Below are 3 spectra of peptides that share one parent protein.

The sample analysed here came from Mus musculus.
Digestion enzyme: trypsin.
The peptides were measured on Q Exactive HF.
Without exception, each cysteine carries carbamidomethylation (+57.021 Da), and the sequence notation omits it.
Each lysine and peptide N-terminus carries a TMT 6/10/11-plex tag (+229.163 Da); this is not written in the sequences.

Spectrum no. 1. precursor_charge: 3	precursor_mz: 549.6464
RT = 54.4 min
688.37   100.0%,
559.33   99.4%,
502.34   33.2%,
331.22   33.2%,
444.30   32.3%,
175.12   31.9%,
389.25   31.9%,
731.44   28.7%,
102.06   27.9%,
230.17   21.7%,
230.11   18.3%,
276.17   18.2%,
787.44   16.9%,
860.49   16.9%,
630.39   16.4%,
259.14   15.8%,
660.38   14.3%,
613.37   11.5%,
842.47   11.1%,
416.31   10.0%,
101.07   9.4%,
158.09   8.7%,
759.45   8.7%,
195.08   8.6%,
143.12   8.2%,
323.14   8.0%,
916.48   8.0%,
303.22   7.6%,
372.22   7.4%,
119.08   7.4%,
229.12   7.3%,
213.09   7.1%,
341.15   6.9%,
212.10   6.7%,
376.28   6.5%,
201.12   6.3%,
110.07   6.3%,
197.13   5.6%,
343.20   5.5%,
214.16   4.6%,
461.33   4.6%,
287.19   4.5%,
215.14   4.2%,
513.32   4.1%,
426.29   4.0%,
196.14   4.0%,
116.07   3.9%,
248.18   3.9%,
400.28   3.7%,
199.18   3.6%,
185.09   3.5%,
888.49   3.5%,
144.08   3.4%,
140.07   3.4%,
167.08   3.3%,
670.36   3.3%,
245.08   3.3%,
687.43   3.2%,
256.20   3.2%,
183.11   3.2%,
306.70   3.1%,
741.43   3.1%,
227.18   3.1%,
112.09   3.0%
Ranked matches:
  TIN[Deamidated]EVETQILTR 0.99
Matched peaks:
688.37   100.0% <b4>,
559.33   99.4% <b3>,
502.34   33.2% <y4>,
331.22   33.2% <b1>,
444.30   32.3% <b2>,
175.12   31.9% <y1>,
389.25   31.9% <y3>,
731.44   28.7% <y6>,
102.06   27.9% <immonium E>,
230.17   21.7% <tag ion>,
230.11   18.3% <int TQ>,
276.17   18.2% <y2>,
787.44   16.9% <b5>,
860.49   16.9% <y7>,
630.39   16.4% <y5>,
259.14   15.8% <y2-NH3>,
660.38   14.3% <a4>,
613.37   11.5% <y5-NH3>,
842.47   11.1% <y7-H2O>,
416.31   10.0% <a2>,
101.07   9.4% <immonium Q>,
158.09   8.7% <y1-NH3>,
759.45   8.7% <a5>,
195.08   8.6% <n/a>,
143.12   8.2% <n/a>,
323.14   8.0% <n/a>,
916.48   8.0% <b6>,
303.22   7.6% <a1>,
372.22   7.4% <y3-NH3>,
119.08   7.4% <n/a>,
229.12   7.3% <int IN[Deamidated]>,
213.09   7.1% <n/a>,
341.15   6.9% <n/a>,
212.10   6.7% <int TQ-H2O>,
376.28   6.5% <n/a>,
201.12   6.3% <int IN[Deamidated]-CO>,
110.07   6.3% <n/a>,
197.13   5.6% <int LT-H2O>,
343.20   5.5% <int TQI>,
214.16   4.6% <n/a>,
461.33   4.6% <n/a>,
287.19   4.5% <n/a>,
215.14   4.2% <int LT>,
513.32   4.1% <n/a>,
426.29   4.0% <b2-H2O>,
196.14   4.0% <n/a>,
116.07   3.9% <n/a>,
248.18   3.9% <n/a>,
400.28   3.7% <n/a>,
199.18   3.6% <int IL-CO>,
185.09   3.5% <n/a>,
888.49   3.5% <a6>,
144.08   3.4% <n/a>,
140.07   3.4% <n/a>,
167.08   3.3% <n/a>,
670.36   3.3% <b4-H2O>,
245.08   3.3% <int N[Deamidated]E>,
687.43   3.2% <n/a>,
256.20   3.2% <n/a>,
183.11   3.2% <n/a>,
306.70   3.1% <y5-H2O^2+>,
741.43   3.1% <n/a>,
227.18   3.1% <int IL>,
112.09   3.0% <immonium R-NH3>

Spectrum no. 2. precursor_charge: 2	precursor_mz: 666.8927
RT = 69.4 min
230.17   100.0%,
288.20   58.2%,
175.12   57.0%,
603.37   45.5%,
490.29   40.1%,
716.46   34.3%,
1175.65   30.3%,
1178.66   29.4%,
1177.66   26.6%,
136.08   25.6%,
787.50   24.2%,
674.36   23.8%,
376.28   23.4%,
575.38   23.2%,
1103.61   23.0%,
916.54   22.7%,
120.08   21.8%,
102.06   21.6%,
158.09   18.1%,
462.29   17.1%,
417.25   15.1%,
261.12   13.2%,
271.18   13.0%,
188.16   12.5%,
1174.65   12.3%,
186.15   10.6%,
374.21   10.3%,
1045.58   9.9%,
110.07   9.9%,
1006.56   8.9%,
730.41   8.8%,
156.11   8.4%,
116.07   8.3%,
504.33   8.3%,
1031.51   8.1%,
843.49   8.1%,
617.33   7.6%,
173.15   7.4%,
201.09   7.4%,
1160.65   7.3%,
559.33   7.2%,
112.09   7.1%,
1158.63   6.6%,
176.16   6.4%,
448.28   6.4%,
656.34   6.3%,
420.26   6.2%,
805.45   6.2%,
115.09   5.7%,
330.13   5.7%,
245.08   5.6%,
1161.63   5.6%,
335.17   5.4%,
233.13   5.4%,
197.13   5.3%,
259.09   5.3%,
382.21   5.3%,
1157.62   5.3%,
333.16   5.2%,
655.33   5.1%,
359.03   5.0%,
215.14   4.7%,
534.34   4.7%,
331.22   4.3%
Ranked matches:
  PYILAEELR 0.99
Matched peaks:
230.17   100.0% <tag ion>,
288.20   58.2% <y2>,
175.12   57.0% <y1>,
603.37   45.5% <b3>,
490.29   40.1% <b2>,
716.46   34.3% <b4>,
1175.65   30.3% <n/a>,
1178.66   29.4% <n/a>,
1177.66   26.6% <n/a>,
136.08   25.6% <immonium Y>,
787.50   24.2% <b5>,
674.36   23.8% <n/a>,
376.28   23.4% <n/a>,
575.38   23.2% <a3>,
1103.61   23.0% <n/a>,
916.54   22.7% <b6>,
120.08   21.8% <n/a>,
102.06   21.6% <immonium E>,
158.09   18.1% <y1-NH3>,
462.29   17.1% <a2>,
417.25   15.1% <y3>,
261.12   13.2% <n/a>,
271.18   13.0% <y2-NH3>,
188.16   12.5% <n/a>,
1174.65   12.3% <n/a>,
186.15   10.6% <n/a>,
374.21   10.3% <n/a>,
1045.58   9.9% <b7>,
110.07   9.9% <n/a>,
1006.56   8.9% <y8>,
730.41   8.8% <y6>,
156.11   8.4% <n/a>,
116.07   8.3% <n/a>,
504.33   8.3% <n/a>,
1031.51   8.1% <n/a>,
843.49   8.1% <y7>,
617.33   7.6% <y5>,
173.15   7.4% <n/a>,
201.09   7.4% <int AE>,
1160.65   7.3% <n/a>,
559.33   7.2% <n/a>,
112.09   7.1% <immonium R-NH3>,
1158.63   6.6% <n/a>,
176.16   6.4% <n/a>,
448.28   6.4% <n/a>,
656.34   6.3% <n/a>,
420.26   6.2% <n/a>,
805.45   6.2% <n/a>,
115.09   5.7% <n/a>,
330.13   5.7% <int AEE>,
245.08   5.6% <n/a>,
1161.63   5.6% <n/a>,
335.17   5.4% <n/a>,
233.13   5.4% <n/a>,
197.13   5.3% <n/a>,
259.09   5.3% <int EE>,
382.21   5.3% <n/a>,
1157.62   5.3% <n/a>,
333.16   5.2% <n/a>,
655.33   5.1% <n/a>,
359.03   5.0% <n/a>,
215.14   4.7% <n/a>,
534.34   4.7% <n/a>,
331.22   4.3% <n/a>

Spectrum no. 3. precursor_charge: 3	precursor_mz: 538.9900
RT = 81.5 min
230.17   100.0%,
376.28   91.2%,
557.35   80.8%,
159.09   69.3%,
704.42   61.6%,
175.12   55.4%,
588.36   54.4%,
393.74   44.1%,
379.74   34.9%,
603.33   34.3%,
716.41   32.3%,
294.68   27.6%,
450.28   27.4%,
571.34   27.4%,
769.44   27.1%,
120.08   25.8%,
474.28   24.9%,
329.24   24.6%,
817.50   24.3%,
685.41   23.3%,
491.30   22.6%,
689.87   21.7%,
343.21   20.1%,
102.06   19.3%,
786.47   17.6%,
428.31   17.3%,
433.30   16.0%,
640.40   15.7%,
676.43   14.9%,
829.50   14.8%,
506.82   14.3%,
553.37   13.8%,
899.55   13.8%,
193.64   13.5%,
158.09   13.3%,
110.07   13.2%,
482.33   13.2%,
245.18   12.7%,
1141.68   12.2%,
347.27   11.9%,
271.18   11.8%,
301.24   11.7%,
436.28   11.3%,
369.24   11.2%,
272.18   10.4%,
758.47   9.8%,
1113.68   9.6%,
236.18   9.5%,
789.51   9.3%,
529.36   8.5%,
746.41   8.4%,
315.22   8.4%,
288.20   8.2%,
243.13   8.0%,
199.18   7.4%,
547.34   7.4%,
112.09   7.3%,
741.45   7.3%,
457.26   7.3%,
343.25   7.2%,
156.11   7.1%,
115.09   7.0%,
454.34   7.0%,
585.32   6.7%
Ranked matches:
  RLASELLEWIR 0.99
Matched peaks:
230.17   100.0% <tag ion>,
376.28   91.2% <n/a>,
557.35   80.8% <n/a>,
159.09   69.3% <immonium W>,
704.42   61.6% <n/a>,
175.12   55.4% <y1>,
588.36   54.4% <n/a>,
393.74   44.1% <b5^2+>,
379.74   34.9% <n/a>,
603.33   34.3% <y4>,
716.41   32.3% <y5>,
294.68   27.6% <n/a>,
450.28   27.4% <b6^2+>,
571.34   27.4% <b8^2+>,
769.44   27.1% <b5-NH3>,
120.08   25.8% <n/a>,
474.28   24.9% <y3>,
329.24   24.6% <n/a>,
817.50   24.3% <n/a>,
685.41   23.3% <n/a>,
491.30   22.6% <n/a>,
689.87   21.7% <n/a>,
343.21   20.1% <n/a>,
102.06   19.3% <immonium E>,
786.47   17.6% <b5>,
428.31   17.3% <n/a>,
433.30   16.0% <n/a>,
640.40   15.7% <b4-NH3>,
676.43   14.9% <n/a>,
829.50   14.8% <y6>,
506.82   14.3% <b7^2+>,
553.37   13.8% <b3-NH3>,
899.55   13.8% <b6>,
193.64   13.5% <b1^2+>,
158.09   13.3% <y1-NH3>,
110.07   13.2% <n/a>,
482.33   13.2% <b2-NH3>,
245.18   12.7% <n/a>,
1141.68   12.2% <b8>,
347.27   11.9% <n/a>,
271.18   11.8% <y2-NH3>,
301.24   11.7% <n/a>,
436.28   11.3% <n/a>,
369.24   11.2% <n/a>,
272.18   10.4% <n/a>,
758.47   9.8% <a5>,
1113.68   9.6% <a8>,
236.18   9.5% <n/a>,
789.51   9.3% <n/a>,
529.36   8.5% <n/a>,
746.41   8.4% <n/a>,
315.22   8.4% <n/a>,
288.20   8.2% <y2>,
243.13   8.0% <n/a>,
199.18   7.4% <n/a>,
547.34   7.4% <n/a>,
112.09   7.3% <immonium R-NH3>,
741.45   7.3% <n/a>,
457.26   7.3% <y3-NH3>,
343.25   7.2% <n/a>,
156.11   7.1% <n/a>,
115.09   7.0% <n/a>,
454.34   7.0% <n/a>,
585.32   6.7% <y4-H2O>

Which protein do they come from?
Alpha-actinin-2 (Actn2, Q9JI91).

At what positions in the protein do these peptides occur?
RLASELLEWIR (288-298), TINEVETQILTR (734-745), PYILAEELR (843-851).

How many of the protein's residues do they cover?
32 of 894 residues covered (4%).